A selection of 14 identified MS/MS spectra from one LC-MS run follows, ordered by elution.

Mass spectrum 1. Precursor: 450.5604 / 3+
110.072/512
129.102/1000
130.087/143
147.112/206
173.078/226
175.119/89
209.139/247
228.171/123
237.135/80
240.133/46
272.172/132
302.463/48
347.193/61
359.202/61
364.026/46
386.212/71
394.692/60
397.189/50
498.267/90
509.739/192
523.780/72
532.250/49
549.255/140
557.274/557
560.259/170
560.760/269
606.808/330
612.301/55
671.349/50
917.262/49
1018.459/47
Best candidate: HVGNRDNPTPSR
Est. probability: 99%
Alternative assignments: none
Bond coverage: 6 of 11
Precursor neutral mass: 1348.659 Da
Peak identities: 110.072 is imm H; 175.119 is y1; 209.139 is a2; 237.135 is b2; 359.202 is y3; 397.189 is b7++; 557.274 is y10++; 606.808 is y11++; 671.349 is y6

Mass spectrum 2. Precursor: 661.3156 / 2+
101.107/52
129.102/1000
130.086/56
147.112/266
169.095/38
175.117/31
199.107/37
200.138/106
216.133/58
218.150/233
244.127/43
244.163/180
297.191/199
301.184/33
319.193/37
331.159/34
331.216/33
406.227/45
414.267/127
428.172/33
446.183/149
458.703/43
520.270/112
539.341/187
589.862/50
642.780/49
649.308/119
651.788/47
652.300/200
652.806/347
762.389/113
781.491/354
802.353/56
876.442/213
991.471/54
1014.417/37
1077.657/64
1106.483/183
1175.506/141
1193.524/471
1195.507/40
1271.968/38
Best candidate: KSDDNLENSTAK
Est. probability: 99%
Alternative assignments: none
Bond coverage: 11 of 11
Precursor neutral mass: 1320.617 Da
Peak identities: 101.107 is a1; 129.102 is y1-H2O; 130.086 is y1-NH3; 147.112 is y1; 199.107 is b2-NH3; 200.138 is y2-H2O; 216.133 is b2; 218.150 is y2; 301.184 is y3-H2O; 319.193 is y3; 331.159 is b3; 406.227 is y4; 428.172 is b4-H2O; 446.183 is b4; 458.703 is b8++; 520.270 is y5; 649.308 is y6; 652.300 is parent-H2O++; 652.806 is parent-NH3++; 762.389 is y7; 802.353 is b7; 876.442 is y8; 991.471 is y9; 1106.483 is y10; 1175.506 is b11; 1193.524 is y11

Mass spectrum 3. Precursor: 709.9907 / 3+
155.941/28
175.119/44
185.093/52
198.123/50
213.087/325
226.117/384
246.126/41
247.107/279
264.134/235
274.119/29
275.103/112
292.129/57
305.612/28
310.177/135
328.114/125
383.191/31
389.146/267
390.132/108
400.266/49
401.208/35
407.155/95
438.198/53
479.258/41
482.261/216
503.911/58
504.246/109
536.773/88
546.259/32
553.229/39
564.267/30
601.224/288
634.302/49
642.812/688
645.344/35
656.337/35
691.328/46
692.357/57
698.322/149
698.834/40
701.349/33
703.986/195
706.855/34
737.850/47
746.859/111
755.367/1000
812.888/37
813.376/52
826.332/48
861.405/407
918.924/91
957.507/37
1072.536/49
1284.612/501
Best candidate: QYDPDPQPDDENAKDRPK
Est. probability: 99%
Alternative assignments: none
Bond coverage: 8 of 17
Precursor neutral mass: 2126.950 Da
Peak identities: 185.093 is internal-DP-CO; 198.123 is internal-PQ-CO; 213.087 is internal-DP; 226.117 is internal-PQ; 264.134 is a2; 274.119 is b2-H2O; 275.103 is b2-NH3; 292.129 is b2; 328.114 is internal-DPD; 389.146 is b3-H2O; 390.132 is b3-NH3; 400.266 is y3; 407.155 is b3; 438.198 is internal-PDPQ; 479.258 is y8++; 536.773 is y9++; 601.224 is b5-H2O; 634.302 is y11-NH3++; 642.812 is y11++; 698.322 is y12-NH3++; 703.986 is parent-H2O+++; 746.859 is y13-NH3++; 755.367 is y13++; 812.888 is y14++; 826.332 is b7-H2O; 861.405 is y15++; 918.924 is y16++; 957.507 is y8; 1072.536 is y9; 1284.612 is y11

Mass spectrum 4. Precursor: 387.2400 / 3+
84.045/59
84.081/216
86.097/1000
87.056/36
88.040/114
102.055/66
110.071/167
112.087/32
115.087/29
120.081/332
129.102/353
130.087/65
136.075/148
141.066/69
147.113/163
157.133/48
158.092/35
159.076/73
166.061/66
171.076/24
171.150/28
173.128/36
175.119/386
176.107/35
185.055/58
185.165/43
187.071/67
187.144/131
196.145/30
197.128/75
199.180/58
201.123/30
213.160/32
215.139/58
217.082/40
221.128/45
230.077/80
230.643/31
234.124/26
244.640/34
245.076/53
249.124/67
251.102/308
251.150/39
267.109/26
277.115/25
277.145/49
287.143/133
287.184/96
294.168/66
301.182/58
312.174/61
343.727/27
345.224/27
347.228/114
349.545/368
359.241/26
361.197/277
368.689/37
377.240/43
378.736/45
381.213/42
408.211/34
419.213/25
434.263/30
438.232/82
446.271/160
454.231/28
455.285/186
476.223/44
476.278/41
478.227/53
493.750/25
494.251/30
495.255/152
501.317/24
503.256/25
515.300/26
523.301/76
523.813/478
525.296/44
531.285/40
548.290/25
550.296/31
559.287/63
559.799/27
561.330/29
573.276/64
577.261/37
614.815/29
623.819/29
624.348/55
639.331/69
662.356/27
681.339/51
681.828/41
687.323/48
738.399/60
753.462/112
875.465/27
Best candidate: IHRPPISLAR
Est. probability: 99%
Alternative assignments: none
Bond coverage: 7 of 9
Protein: Large ribosomal subunit protein eL18 (103315334, A0A7M7H1R7)
Residues: 56-65
Precursor neutral mass: 1158.698 Da
Peak identities: 86.097 is imm L/I; 110.071 is imm H; 112.087 is imm R-NH3; 158.092 is y1-NH3; 175.119 is y1; 251.150 is b2; 301.182 is b5++; 349.545 is y9+++; 359.241 is y3; 446.271 is y4; 455.285 is y8++; 515.300 is y9-NH3++; 523.813 is y9++; 753.462 is y7

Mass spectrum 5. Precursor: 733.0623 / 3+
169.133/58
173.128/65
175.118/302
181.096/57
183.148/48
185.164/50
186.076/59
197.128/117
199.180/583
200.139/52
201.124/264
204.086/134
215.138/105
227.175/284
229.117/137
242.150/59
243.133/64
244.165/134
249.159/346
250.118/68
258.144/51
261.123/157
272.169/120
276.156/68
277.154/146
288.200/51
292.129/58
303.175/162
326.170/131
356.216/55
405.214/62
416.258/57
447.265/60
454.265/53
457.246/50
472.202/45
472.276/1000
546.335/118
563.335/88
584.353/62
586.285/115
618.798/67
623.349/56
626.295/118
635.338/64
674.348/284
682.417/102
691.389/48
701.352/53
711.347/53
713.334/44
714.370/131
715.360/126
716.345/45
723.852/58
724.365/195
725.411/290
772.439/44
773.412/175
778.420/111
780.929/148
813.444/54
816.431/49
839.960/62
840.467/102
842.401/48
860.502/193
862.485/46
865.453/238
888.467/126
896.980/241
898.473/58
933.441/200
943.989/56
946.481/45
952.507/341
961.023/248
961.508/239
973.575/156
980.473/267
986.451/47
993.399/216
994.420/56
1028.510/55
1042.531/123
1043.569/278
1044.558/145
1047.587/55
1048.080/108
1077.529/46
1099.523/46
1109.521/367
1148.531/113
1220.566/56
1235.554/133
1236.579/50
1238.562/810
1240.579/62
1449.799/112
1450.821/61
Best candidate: IYQNTQPEHIITNVVSGRK
Est. probability: 99%
Alternative assignments: none
Bond coverage: 9 of 18
Protein: glucose-6-phosphate 1-epimerase (A0A7M7G1L2)
Residues: 228-246
Precursor neutral mass: 2196.165 Da
Peak identities: 249.159 is a2; 277.154 is b2; 405.214 is b3; 447.265 is y4; 546.335 is y5; 711.347 is b12-NH3++; 725.411 is y13++; 780.929 is y14-NH3++; 839.960 is y15++; 840.467 is y15++ iso1; 860.502 is y8; 888.467 is y16-NH3++; 896.980 is y16++; 952.507 is y17-NH3++; 961.023 is y17++; 973.575 is y9; 1042.531 is y18++; 1449.799 is y13

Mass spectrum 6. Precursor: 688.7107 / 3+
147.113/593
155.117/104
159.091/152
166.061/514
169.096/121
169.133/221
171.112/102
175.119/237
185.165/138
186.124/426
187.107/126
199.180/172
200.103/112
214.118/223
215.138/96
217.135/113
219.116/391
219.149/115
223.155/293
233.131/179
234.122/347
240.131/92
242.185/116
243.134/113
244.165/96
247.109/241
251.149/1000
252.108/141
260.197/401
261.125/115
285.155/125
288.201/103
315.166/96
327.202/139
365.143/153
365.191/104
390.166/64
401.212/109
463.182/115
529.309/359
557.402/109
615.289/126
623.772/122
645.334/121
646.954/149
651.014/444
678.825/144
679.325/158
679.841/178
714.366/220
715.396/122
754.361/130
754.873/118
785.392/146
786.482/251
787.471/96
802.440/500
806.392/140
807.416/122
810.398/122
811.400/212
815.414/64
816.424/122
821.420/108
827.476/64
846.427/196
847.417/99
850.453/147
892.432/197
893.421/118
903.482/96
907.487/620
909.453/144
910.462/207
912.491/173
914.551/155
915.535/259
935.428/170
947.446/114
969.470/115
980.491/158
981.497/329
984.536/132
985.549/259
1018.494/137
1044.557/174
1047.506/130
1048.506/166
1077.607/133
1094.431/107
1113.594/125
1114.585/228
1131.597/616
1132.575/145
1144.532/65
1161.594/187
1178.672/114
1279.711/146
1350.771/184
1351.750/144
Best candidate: IHNSYVATTYKNDIAILK
Est. probability: 99%
Alternative assignments: none
Bond coverage: 13 of 17
Protein: Peptidase S1 domain-containing protein (100120125, A0A7M6US69)
Residues: 254-271
Precursor neutral mass: 2063.110 Da
Peak identities: 147.113 is y1; 223.155 is a2; 242.185 is y2-H2O; 251.149 is b2; 260.197 is y2; 365.143 is internal-NSY; 365.191 is b3; 557.402 is y5; 615.289 is b5; 651.014 is y17+++; 714.366 is b6; 754.361 is b13++; 785.392 is b7; 786.482 is y7; 846.427 is b15++; 850.453 is y15++; 907.487 is y16++; 914.551 is y8; 969.470 is b9-H2O; 1178.672 is y10; 1279.711 is y11; 1350.771 is y12
Probable second peptide in the scan: M[Oxidation]VSEISSVPGISR (2+), giving 175.119 is y1; 247.109 is b2; 463.182 is b4; 529.309 is y5; 802.440 is y8; 1131.597 is y11

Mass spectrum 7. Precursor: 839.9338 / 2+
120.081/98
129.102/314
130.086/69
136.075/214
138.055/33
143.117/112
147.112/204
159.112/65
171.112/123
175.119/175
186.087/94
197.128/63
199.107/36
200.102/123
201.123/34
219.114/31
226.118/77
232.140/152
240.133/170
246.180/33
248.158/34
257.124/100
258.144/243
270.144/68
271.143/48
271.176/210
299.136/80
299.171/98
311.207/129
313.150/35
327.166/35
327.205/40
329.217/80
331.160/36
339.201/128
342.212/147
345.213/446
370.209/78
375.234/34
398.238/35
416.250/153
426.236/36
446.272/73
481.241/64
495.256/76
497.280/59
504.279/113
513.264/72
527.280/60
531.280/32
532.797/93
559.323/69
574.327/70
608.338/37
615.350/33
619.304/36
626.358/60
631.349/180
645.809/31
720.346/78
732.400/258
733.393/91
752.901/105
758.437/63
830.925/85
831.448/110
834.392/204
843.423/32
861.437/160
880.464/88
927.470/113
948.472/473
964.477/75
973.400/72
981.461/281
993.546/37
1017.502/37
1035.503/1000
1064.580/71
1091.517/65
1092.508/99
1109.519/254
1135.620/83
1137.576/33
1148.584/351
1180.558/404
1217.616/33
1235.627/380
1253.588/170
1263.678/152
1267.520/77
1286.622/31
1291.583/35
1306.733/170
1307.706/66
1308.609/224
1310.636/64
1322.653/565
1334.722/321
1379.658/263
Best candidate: LGSVSSLSSETGGATLGR
Est. probability: 99%
Alternative assignments: none
Bond coverage: 14 of 17
Precursor neutral mass: 1677.853 Da
Peak identities: 143.117 is a2; 171.112 is b2; 175.119 is y1; 186.087 is internal-GGA; 232.140 is y2; 240.133 is b3-H2O; 258.144 is b3; 331.160 is internal-GSVS; 339.201 is b4-H2O; 426.236 is b5-H2O; 446.272 is y4; 513.264 is b6-H2O; 531.280 is b6; 574.327 is y6; 626.358 is b7-H2O; 631.349 is y7; 732.400 is y8; 830.925 is parent-H2O++; 843.423 is y9-H2O; 861.437 is y9; 948.472 is y10; 1017.502 is y11-H2O; 1035.503 is y11; 1148.584 is y12; 1217.616 is y13-H2O; 1235.627 is y13; 1322.653 is y14

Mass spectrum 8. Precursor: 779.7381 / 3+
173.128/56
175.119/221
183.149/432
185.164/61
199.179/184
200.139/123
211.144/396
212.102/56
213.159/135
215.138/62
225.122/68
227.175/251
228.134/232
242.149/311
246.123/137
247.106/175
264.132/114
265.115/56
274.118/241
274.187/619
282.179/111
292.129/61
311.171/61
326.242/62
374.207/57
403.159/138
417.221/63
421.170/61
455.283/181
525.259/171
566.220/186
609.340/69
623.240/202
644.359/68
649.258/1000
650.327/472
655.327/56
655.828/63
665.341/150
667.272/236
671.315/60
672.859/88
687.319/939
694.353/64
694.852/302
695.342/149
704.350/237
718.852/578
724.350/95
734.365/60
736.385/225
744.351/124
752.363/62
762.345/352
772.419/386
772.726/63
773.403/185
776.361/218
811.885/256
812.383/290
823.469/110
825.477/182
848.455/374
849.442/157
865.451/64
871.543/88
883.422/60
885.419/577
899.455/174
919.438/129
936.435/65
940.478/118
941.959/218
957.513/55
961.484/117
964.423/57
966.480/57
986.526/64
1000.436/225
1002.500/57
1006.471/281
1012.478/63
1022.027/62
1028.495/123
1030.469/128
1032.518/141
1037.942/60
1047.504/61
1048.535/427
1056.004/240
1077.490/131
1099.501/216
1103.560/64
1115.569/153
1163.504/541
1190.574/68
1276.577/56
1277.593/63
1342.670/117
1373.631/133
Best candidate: LQGVEDPKKGSGLEYAYIDVR
Est. probability: 90%
Alternative assignments: none
Bond coverage: 7 of 20
Protein: Dynein light intermediate chain (100122511, A0A7M7G874)
Residues: 69-89
Precursor neutral mass: 2336.192 Da
Peak identities: 175.119 is y1; 225.122 is b2-NH3; 242.149 is b2; 274.187 is y2; 848.455 is y15++; 849.442 is b8-H2O; 899.455 is y7; 961.484 is y17-H2O++; 966.480 is b18-NH3++; 1028.495 is y8; 1032.518 is b19++; 1048.535 is y19++; 1103.560 is y20-H2O++; 1342.670 is y12

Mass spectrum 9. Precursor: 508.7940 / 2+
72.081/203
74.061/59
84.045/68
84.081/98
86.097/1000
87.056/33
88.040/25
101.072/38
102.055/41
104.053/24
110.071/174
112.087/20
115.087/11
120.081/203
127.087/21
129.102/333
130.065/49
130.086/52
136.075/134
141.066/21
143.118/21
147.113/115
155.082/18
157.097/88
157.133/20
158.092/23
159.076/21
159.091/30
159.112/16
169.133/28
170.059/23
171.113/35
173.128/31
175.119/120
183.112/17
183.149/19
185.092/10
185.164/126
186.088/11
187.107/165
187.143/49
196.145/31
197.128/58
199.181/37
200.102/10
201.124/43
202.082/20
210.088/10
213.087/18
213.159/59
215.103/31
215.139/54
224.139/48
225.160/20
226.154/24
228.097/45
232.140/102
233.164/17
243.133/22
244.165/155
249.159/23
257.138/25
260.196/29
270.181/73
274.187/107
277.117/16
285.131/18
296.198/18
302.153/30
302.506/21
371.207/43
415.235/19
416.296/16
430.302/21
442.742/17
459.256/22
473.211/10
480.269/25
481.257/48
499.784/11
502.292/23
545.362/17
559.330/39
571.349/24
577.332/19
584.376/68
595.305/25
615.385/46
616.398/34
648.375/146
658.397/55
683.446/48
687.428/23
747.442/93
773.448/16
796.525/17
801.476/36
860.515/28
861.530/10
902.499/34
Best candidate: GSTLVMAIPK
Est. probability: 90%
Alternative assignments: none
Bond coverage: 4 of 9
Protein: Elongator complex protein 1 (A0A7M7QTJ8)
Residues: 678-687
Precursor neutral mass: 1015.573 Da
Peak identities: 72.081 is imm V; 74.061 is imm T; 84.081 is imm K-NH3; 86.097 is imm L/I; 104.053 is imm M; 129.102 is y1-H2O; 130.086 is y1-NH3; 147.113 is y1; 226.154 is y2-H2O; 228.097 is b3-H2O; 244.165 is y2; 302.153 is internal-VMA; 415.235 is internal-LVMA; 499.784 is parent-H2O++; 559.330 is y5; 658.397 is y6

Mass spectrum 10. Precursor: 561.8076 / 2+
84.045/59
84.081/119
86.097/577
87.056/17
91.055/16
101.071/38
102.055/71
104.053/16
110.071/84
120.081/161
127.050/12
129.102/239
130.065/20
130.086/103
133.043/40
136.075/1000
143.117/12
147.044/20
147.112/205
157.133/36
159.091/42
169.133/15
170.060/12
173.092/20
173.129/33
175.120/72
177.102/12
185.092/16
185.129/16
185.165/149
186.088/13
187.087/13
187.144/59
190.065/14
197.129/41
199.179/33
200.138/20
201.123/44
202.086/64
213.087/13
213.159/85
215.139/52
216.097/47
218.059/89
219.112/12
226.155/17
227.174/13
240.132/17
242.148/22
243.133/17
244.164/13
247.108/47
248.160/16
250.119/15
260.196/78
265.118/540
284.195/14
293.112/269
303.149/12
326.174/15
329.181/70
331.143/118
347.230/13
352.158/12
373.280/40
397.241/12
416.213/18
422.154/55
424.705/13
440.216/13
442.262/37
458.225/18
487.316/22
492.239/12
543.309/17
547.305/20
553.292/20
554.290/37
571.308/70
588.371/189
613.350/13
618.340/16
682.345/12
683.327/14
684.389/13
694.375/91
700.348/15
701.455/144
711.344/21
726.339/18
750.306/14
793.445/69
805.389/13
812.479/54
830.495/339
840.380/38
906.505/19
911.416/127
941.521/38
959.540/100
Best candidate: YEEITNLIK
Est. probability: 99%
Alternative assignments: none
Bond coverage: 8 of 8
Protein: Eukaryotic translation initiation factor 3 subunit C (A0A7M7QF20)
Residues: 51-59
Precursor neutral mass: 1121.601 Da
Peak identities: 84.045 is imm E-H2O; 84.081 is imm K-NH3; 86.097 is imm L/I; 87.056 is imm N; 102.055 is imm E; 129.102 is y1-H2O; 130.086 is y1-NH3; 136.075 is imm Y; 147.112 is y1; 187.144 is internal-IT-CO; 197.129 is internal-IT-H2O; 199.179 is internal-LI-CO; 215.139 is internal-IT; 216.097 is internal-TN; 227.174 is internal-LI; 243.133 is internal-EI; 244.164 is y4++; 260.196 is y2; 265.118 is a2; 293.112 is b2; 329.181 is internal-ITN; 373.280 is y3; 422.154 is b3; 442.262 is internal-ITNL; 458.225 is internal-EITN; 553.292 is parent-NH3++; 588.371 is y5; 701.455 is y6; 812.479 is y7-H2O; 830.495 is y7; 941.521 is y8-H2O; 959.540 is y8

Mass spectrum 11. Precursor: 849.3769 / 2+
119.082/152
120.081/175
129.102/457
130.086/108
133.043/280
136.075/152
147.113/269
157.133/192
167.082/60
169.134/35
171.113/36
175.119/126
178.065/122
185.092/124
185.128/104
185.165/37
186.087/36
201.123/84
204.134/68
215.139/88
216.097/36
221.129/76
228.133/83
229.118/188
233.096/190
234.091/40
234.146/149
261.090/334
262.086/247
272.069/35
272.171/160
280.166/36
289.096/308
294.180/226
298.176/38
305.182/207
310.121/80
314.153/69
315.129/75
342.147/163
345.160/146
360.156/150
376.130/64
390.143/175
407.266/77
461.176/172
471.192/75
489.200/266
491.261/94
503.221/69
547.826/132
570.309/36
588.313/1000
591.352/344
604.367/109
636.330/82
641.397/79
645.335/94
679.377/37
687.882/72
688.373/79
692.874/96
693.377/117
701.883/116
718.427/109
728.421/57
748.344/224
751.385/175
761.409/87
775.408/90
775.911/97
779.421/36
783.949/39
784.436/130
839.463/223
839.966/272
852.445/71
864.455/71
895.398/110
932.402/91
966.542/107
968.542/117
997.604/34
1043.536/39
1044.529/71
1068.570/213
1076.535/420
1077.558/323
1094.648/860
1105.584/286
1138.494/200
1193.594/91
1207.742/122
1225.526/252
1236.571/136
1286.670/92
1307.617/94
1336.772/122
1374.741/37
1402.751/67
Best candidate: AIC[Carbamidomethyl]QSGDAFC[Carbamidomethyl]PWASK
Est. probability: 99%
Alternative assignments: none
Bond coverage: 10 of 14
Protein: Carboxylic ester hydrolase (100124192, A0A7M6UDJ1)
Residues: 214-228
Precursor neutral mass: 1696.739 Da
Peak identities: 120.081 is imm F; 129.102 is y1-H2O; 130.086 is y1-NH3; 133.043 is imm C(cam); 147.113 is y1; 157.133 is a2; 185.128 is b2; 234.146 is y2; 305.182 is y3; 345.160 is b3; 376.130 is internal-C[Carbamidomethyl]QS; 491.261 is y4; 570.309 is y5-H2O; 588.313 is y5; 748.344 is y6; 932.402 is b9-H2O; 1138.494 is y10; 1225.526 is y11
Probable second peptide in the scan: EMVELPLRHPSLFK (2+), giving 261.090 is b2; 294.180 is y2; 360.156 is b3; 407.266 is y3; 489.200 is b4; 591.352 is y5; 1094.648 is y9; 1105.584 is b9; 1336.772 is y11; 1402.751 is b12

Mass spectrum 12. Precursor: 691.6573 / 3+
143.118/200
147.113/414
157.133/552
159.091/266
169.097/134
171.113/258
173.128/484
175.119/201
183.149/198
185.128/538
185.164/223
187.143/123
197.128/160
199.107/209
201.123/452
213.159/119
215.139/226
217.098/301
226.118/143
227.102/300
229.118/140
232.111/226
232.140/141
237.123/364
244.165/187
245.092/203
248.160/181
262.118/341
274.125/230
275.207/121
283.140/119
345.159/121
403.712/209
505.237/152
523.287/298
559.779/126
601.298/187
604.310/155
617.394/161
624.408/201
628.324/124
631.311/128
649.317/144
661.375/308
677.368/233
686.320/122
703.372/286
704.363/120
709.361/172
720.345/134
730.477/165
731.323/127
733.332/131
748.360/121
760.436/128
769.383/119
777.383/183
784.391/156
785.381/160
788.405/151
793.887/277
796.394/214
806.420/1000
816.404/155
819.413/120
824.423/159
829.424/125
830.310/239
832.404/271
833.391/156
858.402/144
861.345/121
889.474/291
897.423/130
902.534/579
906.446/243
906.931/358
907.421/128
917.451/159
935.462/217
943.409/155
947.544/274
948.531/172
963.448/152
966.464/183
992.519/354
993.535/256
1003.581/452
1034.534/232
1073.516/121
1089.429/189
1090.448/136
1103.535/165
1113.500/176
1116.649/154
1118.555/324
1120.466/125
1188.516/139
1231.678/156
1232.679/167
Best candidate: FNEEEFDKVEPWFQTK
Est. probability: 99%
Alternative assignments: none
Bond coverage: 10 of 15
Protein: Fork-head domain-containing protein (A0A7M7T6Q7)
Residues: 1280-1295
Precursor neutral mass: 2071.950 Da
Peak identities: 147.113 is y1; 159.091 is imm W; 245.092 is b2-NH3; 248.160 is y2; 262.118 is b2; 403.712 is y6++; 523.287 is y4; 709.361 is y5; 777.383 is y12++; 788.405 is y6-H2O; 806.420 is y6; 833.391 is y13-NH3++; 897.423 is y14-H2O++; 917.451 is y7-H2O; 935.462 is y7; 963.448 is y15++; 1034.534 is y8

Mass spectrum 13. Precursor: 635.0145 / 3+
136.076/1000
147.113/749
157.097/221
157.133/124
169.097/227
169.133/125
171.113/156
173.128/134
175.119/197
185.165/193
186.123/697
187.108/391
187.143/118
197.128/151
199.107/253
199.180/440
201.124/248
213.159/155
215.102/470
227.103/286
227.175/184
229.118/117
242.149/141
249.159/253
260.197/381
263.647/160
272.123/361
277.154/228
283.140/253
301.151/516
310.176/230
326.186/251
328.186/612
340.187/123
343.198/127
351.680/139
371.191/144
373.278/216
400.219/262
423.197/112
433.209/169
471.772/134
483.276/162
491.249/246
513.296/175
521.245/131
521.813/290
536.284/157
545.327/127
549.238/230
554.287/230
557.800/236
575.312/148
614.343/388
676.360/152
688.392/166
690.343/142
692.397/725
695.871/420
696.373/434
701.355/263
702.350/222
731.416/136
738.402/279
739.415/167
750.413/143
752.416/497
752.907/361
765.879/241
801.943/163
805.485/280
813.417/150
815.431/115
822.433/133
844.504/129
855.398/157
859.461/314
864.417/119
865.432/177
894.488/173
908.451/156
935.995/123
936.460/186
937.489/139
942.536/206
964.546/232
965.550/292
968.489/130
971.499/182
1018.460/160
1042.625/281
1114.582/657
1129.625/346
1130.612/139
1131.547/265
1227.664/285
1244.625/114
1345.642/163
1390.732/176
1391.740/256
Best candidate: GKDVLYIGDHIFGDILK
Est. probability: 99%
Alternative assignments: none
Bond coverage: 13 of 16
Protein: Cytosolic purine 5'-nucleotidase (100121482, A0A7M7M201)
Residues: 411-427
Precursor neutral mass: 1902.022 Da
Peak identities: 136.076 is imm Y; 147.113 is y1; 169.097 is b2-NH3; 186.123 is b2; 187.143 is y3++; 260.197 is y2; 283.140 is b3-H2O; 301.151 is b3; 328.186 is internal-DVL; 343.198 is internal-KDV; 373.278 is y3; 400.219 is b4; 423.197 is internal-IGDH; 433.209 is internal-IFGD; 471.772 is y8++; 491.249 is internal-DVLY; 513.296 is b5; 545.327 is y5; 557.800 is y10++; 614.343 is y11++; 676.360 is b6; 692.397 is y6; 695.871 is y12++; 696.373 is y12++ iso1; 752.416 is y13++; 765.879 is b14++; 801.943 is y14++; 805.485 is y7; 813.417 is b15-H2O++; 822.433 is b15++; 859.461 is y15++; 942.536 is y8; 1114.582 is y10; 1227.664 is y11; 1390.732 is y12; 1391.740 is y12 iso1

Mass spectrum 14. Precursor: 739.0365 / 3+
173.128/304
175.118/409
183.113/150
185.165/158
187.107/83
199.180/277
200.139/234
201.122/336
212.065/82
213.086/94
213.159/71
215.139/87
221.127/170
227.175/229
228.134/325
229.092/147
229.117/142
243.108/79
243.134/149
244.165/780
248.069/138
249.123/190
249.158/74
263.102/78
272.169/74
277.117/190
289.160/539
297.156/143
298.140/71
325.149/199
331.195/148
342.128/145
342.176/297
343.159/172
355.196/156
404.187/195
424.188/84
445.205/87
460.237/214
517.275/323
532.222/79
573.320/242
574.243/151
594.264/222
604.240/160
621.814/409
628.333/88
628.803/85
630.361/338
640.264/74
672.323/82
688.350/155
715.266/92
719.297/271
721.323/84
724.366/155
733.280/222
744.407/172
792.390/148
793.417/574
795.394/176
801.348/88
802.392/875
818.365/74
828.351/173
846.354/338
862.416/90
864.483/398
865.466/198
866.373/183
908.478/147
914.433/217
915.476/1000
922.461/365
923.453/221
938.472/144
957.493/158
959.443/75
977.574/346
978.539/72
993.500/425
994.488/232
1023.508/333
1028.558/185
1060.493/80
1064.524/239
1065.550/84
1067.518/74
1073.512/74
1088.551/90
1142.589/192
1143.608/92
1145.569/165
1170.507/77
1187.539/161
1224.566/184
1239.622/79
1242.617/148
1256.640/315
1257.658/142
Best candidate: C[Carbamidomethyl]SIQDELLNNLLNDISEPK
Est. probability: 99%
Alternative assignments: none
Bond coverage: 14 of 18
Precursor neutral mass: 2214.088 Da
Peak identities: 187.107 is y3++; 244.165 is y2; 248.069 is b2; 343.159 is internal-LND; 355.196 is y3-H2O; 460.237 is y4; 573.320 is y5; 604.240 is b5; 688.350 is y6; 715.266 is b6-H2O; 733.280 is b6; 802.392 is y7; 818.365 is a7; 828.351 is b7-H2O; 846.354 is b7; 915.476 is y8; 959.443 is b8; 1028.558 is y9; 1142.589 is y10; 1170.507 is b10-NH3; 1187.539 is b10; 1239.622 is y11-NH3; 1256.640 is y11
Probable second peptide in the scan: QNVFDDFQC[Carbamidomethyl]AAEYLIDNR (3+), giving 175.118 is y1; 243.108 is b2; 289.160 is y2; 342.176 is b3; 404.187 is y3; 517.275 is y4; 719.297 is b6; 793.417 is y6; 922.461 is y7; 993.500 is y8; 1224.566 is y10

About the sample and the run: Species sampled: Nasonia vitripennis. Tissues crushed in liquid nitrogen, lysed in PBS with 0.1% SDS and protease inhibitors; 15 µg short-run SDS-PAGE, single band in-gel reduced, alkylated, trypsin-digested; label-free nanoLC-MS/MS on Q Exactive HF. Peptides were produced with trypsin as the protease. Instrument = Q Exactive HF.